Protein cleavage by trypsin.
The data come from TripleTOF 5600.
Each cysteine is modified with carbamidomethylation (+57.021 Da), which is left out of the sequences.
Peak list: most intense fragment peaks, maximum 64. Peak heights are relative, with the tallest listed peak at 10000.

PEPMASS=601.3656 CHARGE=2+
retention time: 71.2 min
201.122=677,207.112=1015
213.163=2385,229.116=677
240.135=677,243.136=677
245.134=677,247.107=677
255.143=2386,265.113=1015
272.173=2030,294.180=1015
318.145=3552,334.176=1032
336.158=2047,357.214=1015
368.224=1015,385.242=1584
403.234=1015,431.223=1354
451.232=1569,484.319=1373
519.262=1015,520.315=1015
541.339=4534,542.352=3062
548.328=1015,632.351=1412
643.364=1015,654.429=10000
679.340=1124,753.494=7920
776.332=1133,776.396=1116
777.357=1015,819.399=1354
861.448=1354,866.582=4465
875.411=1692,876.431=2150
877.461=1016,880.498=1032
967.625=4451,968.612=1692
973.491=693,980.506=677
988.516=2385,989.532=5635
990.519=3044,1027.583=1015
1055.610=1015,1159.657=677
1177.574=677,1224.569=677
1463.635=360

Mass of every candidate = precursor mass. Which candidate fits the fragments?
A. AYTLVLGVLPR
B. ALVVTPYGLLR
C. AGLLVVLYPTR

Answer: A, AYTLVLGVLPR.

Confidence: 99%
Marked peaks: {"y2": 272.17, "y4": 484.32, "y5": 541.34, "y6": 654.43, "y7": 753.49, "y8": 866.58, "y9": 967.63, "b3": 336.16, "y2-NH3": 255.14, "y3-NH3": 368.22, "b3-H2O": 318.15, "b4-H2O": 431.22, "a2": 207.11}